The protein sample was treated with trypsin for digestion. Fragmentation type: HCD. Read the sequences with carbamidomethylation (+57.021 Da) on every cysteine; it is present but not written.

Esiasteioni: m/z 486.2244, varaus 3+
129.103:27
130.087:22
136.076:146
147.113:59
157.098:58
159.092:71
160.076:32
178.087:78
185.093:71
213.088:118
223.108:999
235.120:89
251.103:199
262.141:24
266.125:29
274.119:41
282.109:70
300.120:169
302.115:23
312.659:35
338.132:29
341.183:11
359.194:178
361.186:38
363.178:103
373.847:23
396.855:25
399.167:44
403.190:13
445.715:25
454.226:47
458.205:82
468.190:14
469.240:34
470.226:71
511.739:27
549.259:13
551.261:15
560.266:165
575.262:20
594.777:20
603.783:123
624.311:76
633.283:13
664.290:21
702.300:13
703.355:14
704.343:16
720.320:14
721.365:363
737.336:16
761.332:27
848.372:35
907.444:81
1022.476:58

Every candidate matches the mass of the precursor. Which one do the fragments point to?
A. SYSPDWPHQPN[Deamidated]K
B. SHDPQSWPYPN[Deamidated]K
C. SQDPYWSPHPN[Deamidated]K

Chosen: A (SYSPDWPHQPN[Deamidated]K). The matched b and y ions number 15 for A, 4 for B and 3 for C.

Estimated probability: 99%
Annotation: a2 (223.108), y6 (721.365), b2 (251.103), y3 (359.194), internal SPD (300.120), y9++ (560.266), Imm-Y (136.076), y10++ (603.783), internal PD (213.088), internal PHQ (363.178), internal PH (235.120), y7 (907.444), y5 (624.311), y4-NH3 (470.226), Imm-W (159.092), internal SP (185.093), internal SPD-H2O (282.109), y1 (147.113), y8 (1022.476), internal SP-CO (157.098), y7++ (454.226), internal PDW (399.167), internal DW-CO (274.119), y6++ (361.186), y5++ (312.659), y4-H2O (469.240), b3 (338.132), internal HQ (266.125), y1-H2O (129.103), y8++ (511.739), y7-NH3++ (445.715), y2 (262.141), internal DW (302.115), y9+++ (373.847), y1-NH3 (130.087), y10-H2O++ (594.777), internal PHQPN[Deamidated] (575.262), y6-NH3 (704.343), y9-H2O++ (551.261), internal PDWPH (633.283), internal WPHQ (549.259), y3-H2O (341.183)